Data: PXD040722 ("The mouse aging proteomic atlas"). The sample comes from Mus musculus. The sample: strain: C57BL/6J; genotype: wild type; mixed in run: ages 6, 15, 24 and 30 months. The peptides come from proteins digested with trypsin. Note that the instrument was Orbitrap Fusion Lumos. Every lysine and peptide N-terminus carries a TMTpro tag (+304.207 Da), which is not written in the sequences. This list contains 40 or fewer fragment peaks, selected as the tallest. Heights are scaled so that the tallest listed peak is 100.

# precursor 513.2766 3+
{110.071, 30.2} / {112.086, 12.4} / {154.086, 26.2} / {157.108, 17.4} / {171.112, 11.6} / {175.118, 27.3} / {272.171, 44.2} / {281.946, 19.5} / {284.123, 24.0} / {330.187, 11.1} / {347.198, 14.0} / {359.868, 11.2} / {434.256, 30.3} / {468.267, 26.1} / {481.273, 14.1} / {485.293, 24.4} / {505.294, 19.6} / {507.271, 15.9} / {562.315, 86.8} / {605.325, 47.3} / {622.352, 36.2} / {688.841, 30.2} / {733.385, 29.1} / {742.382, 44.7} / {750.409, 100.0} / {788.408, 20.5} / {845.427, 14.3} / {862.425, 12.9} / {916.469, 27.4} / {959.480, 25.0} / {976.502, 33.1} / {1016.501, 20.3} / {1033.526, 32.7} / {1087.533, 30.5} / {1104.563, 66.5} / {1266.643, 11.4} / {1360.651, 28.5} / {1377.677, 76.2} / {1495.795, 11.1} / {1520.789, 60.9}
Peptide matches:
1. EAGPEGAHGRPR (almost certain, 99%)
Calculated monoisotopic mass: 1536.8082 Da | Mass error: -0.1 ppm | Intensity explained: 72% | Bond coverage: 9 of 11 | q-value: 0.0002 | Source protein: Alpha-taxilin (Txlna, Q6PAM1) | Position in protein: 24-35 | Organism: Mus musculus | Order taken from the database: P4-E5, G9-R10
Labelled peaks: immonium H 110.071, immonium R-NH3 112.086, y1-H2O+ 157.108, y1+ 175.118, y2+ 272.171, int(GPE) 284.123, y6++ 347.198, b1+ 434.256, y4-NH3+ 468.267, y4+ 485.293, b2+ 505.294, p-H2O+++ 507.271, b3+ 562.315, y5-NH3+ 605.325, y5+ 622.352, y7-NH3+ 733.385, y7+ 750.409, b5+ 788.408, b6+ 845.427, y8-NH3+ 862.425, b7+ 916.469, y9-NH3+ 959.480, y9+ 976.502, y10-NH3+ 1016.501, y10+ 1033.526, y11-NH3+ 1087.533, y11+ 1104.563, b10+ 1266.643